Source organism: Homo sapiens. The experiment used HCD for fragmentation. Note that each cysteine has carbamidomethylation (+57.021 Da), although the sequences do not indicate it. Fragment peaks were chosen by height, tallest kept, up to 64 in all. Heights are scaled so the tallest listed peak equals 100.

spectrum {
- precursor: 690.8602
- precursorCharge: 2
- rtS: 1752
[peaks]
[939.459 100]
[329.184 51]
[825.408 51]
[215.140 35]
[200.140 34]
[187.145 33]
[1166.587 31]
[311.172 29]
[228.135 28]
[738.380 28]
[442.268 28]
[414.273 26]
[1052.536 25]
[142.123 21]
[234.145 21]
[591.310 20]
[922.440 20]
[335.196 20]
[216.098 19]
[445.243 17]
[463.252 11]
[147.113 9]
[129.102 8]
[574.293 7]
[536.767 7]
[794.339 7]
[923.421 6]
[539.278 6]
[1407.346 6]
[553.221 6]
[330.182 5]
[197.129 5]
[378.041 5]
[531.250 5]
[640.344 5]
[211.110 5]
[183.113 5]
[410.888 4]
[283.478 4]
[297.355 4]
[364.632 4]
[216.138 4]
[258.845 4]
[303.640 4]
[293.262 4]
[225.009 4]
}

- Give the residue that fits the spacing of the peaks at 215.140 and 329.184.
  For a gap of 114.044, the match is asparagine (N), with residue mass 114.043.

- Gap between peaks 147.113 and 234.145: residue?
  Spacing 87.032 -> serine (S), residue mass 87.032.

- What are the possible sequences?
  ITNLNSFQQTSK
Match confidence: almost certain, 99%
Close rivals: none

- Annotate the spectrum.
  147.113 y1
234.145 y2
335.196 y3
463.252 y4
591.310 y5
738.380 y6
825.408 y7
939.459 y8
1052.536 y9
1166.587 y10
215.140 b2
329.184 b3
442.268 b4
129.102 y1-H2O
216.138 y2-H2O
445.243 y4-H2O
574.293 y5-NH3
922.440 y8-NH3
197.129 b2-H2O
311.172 b3-H2O
539.278 b5-NH3
187.145 a2
414.273 a4
200.140 int(NL-CO)
216.098 int(TN)
228.135 int(NL)

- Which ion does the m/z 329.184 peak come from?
  The peak at m/z 329.184 is assigned to b3, which represents the first 3 residues (ITN), charge 1+.